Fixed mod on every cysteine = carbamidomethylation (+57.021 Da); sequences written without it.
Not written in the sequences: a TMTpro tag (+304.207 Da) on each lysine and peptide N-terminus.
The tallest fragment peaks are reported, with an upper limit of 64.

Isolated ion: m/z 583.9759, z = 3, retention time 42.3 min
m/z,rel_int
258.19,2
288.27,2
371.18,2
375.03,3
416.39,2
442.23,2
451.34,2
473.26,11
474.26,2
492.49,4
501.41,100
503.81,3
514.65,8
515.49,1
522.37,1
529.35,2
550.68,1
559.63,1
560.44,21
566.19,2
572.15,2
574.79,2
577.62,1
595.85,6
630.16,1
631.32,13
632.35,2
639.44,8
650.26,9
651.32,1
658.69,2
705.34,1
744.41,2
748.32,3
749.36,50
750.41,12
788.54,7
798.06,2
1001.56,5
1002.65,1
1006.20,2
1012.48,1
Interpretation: ESEVPCIASGQLR (99%)
Molecular formula: C67[13C]7H125N19[15N]2O25S | Calculated monoisotopic mass: 1748.9052 Da | Precursor mass error: +0.4 ppm | Bond coverage: 7 of 12 | Protein: Scavenger receptor cysteine-rich type 1 protein M130 (Cd163, Q2VLH6) | Protein positions: 708-720 | Taxon: Mus musculus | Order not fixed by the main ion series: E1-E3, P5-C6, G10-L12
Fragment assignments: 473.26: y_4; 631.32: y_6; 744.41: y_7; 1001.56: y_9; 501.41: y_9++; 650.26: b_3; 749.36: b_4; 503.81: b_6++; 595.85: b_8++; 639.44: b_9++; 788.54: b_12++; 560.44: b_7++ or y_5; 474.26: y_4 M+1; 632.35: y_6 M+1; 651.32: b_3 M+1; 750.41: b_4 M+1; 1002.65: y_9 M+1

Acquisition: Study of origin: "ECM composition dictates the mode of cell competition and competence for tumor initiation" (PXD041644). Sampled organism(s): Mus musculus. Quantitative proteomics of mouse ear and back skin dermis, with and without oncogenic SmoM2 expression, to test whether dermis composition differs between skin regions and affects basal cell carcinoma initiation. The 12 samples were TMT-labelled, pooled and fractionated. Sample details: material: dermis. The protease used was trypsin. Precursors were fragmented using CID; instrument: Orbitrap Fusion Lumos. Fragments were measured at unit resolution, so match them within 0.5 m/z.